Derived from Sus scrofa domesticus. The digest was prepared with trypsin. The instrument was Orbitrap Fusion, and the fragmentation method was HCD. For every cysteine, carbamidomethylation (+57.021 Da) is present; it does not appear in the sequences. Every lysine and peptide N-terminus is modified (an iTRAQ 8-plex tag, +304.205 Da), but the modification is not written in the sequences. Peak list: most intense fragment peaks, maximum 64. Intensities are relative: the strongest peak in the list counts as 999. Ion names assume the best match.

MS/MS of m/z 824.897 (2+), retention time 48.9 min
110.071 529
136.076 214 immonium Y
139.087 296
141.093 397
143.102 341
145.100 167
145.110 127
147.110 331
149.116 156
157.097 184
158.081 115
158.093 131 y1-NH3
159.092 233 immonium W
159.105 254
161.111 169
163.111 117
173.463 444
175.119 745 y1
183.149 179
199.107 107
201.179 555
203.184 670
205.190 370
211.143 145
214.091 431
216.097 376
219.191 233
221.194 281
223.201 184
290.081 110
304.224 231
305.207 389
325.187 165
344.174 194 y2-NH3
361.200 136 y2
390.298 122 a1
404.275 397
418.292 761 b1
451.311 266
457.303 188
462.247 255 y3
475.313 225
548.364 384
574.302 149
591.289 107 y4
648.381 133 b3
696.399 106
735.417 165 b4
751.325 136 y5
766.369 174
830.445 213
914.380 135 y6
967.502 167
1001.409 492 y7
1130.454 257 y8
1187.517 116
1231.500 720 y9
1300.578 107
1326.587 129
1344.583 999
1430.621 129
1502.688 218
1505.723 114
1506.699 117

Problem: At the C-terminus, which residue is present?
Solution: Residue: arginine (R).

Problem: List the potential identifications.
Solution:
1. LTESYCETWR	almost certain

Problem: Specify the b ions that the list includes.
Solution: b1, b3 and b4.